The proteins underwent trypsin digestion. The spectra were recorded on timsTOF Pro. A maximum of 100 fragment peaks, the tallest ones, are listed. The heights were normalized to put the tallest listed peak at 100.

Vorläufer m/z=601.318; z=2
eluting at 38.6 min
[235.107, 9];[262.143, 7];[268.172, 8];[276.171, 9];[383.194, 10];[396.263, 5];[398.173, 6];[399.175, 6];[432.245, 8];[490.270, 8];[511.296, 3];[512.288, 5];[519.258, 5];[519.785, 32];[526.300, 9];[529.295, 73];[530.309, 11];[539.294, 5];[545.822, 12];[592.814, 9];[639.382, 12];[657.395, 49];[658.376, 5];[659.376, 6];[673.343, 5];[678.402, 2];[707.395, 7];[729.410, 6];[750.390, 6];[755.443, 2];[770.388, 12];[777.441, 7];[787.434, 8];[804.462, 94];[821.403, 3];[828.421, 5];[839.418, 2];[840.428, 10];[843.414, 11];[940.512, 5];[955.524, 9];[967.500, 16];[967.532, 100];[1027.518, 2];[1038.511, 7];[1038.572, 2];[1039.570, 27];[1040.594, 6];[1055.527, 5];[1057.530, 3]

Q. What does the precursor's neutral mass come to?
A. 1200.621 Da [(m/z − 1.00728) × 2].

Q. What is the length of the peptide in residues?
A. The peptide has 10 residues.

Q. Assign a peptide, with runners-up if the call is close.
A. YAYFKPGIDK (confidence 99%)

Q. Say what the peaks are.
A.
* 262.143 = y(2)
* 432.245 = y(4)
* 529.295 = y(5)
* 657.395 = y(6)
* 804.462 = y(7)
* 967.532 = y(8)
* 1038.572 = y(9)
* 519.785 = y(9)^2+
* 235.107 = b(2)
* 398.173 = b(3)
* 673.343 = b(5)
* 770.388 = b(6)
* 1055.527 = b(9)
* 511.296 = y(5)-18
* 639.382 = y(6)-18
* 787.434 = y(7)-17
* 1038.511 = b(9)-17
* 519.258 = b(9)-18^2+
* 592.814 = parent-17^2+
* 276.171 = int(FK)
* 383.194 = int(PGID)
* 396.263 = int(KPGI)